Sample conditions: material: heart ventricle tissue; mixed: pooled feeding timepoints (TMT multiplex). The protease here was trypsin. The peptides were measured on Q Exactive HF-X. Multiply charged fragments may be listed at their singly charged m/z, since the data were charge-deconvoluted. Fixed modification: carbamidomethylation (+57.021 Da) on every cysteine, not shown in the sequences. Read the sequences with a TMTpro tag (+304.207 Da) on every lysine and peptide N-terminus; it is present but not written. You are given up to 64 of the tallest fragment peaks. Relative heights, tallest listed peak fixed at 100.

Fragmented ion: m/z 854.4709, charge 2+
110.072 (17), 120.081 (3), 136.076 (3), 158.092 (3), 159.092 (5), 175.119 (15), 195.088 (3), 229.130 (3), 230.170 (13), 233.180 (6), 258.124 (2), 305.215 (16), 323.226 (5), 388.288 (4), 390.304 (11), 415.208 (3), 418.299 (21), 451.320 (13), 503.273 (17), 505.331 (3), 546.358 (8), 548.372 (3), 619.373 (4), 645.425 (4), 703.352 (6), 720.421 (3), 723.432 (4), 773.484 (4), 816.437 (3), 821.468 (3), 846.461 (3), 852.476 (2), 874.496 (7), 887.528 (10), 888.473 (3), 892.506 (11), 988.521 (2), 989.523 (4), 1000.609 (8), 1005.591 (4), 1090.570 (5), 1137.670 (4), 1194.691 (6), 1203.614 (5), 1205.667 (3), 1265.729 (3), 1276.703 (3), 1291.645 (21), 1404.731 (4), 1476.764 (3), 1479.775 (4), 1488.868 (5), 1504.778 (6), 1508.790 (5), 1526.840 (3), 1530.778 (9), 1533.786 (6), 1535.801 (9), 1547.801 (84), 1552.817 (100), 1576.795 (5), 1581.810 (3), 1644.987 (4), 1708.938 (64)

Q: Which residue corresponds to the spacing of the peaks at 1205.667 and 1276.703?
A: Subtraction gives 71.036, which matches the residue mass of alanine (A) (71.037).

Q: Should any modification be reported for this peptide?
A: No modifications to list.

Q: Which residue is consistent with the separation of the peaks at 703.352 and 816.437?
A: Subtraction gives 113.085, which matches the residue mass of leucine or isoleucine (L/I) (113.084).

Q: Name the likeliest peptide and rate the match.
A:
1. LSNTTAIAEAWAR - very high, 99%

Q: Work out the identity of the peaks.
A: 175.12 is y1, 503.27 is y4, 703.35 is y6, 816.44 is y7, 988.52 is y9, 1203.61 is y11, 418.30 is b1, 505.33 is b2, 619.37 is b3, 720.42 is b4, 821.47 is b5, 892.51 is b6, 1005.59 is b7, 1205.67 is b9, 1276.70 is b10, 158.09 is y1-NH3, 229.13 is y2-NH3, 415.21 is y3-NH3, 874.50 is b6-H2O, 390.30 is a1, 159.09 is W immonium, 305.22 is whole tag